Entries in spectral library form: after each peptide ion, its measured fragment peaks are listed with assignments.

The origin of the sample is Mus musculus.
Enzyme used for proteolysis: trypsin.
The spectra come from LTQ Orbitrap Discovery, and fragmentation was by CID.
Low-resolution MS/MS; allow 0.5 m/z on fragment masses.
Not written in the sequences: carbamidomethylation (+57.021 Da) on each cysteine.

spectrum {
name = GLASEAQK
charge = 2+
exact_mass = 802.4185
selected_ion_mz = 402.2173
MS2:
129.26/2
143.22/30 = a2
144.30/2
147.20/2 = y1
169.27/3
197.11/2
214.21/26 = a3
215.27/3
242.10/15 = b3
288.33/7
328.96/5
342.09/2
346.34/5 = y3
353.39/2
356.12/3
356.98/5
360.82/3
363.52/2
365.33/3
366.03/3
366.82/3
369.56/3
370.93/39
372.03/4
373.17/2
374.37/2
375.51/4
376.32/3
411.83/8
414.54/2
416.44/5
430.27/2
434.70/2
435.38/4
439.34/10
440.17/3
443.81/33
448.16/11
450.08/2
453.25/3
456.70/2
457.64/3
461.64/5
465.05/7
466.11/14
469.00/9
469.66/2
471.79/2
474.91/6
476.62/2
481.15/3
483.66/2
492.31/2
509.47/2
517.49/2
548.18/2
554.23/3
562.36/100 = y5
563.39/19 = y5 isotope
615.29/11 = y6-H2O
616.46/3 = y6-H2O isotope
633.37/31 = y6
634.39/10 = y6 isotope
645.28/3
}
How sure: high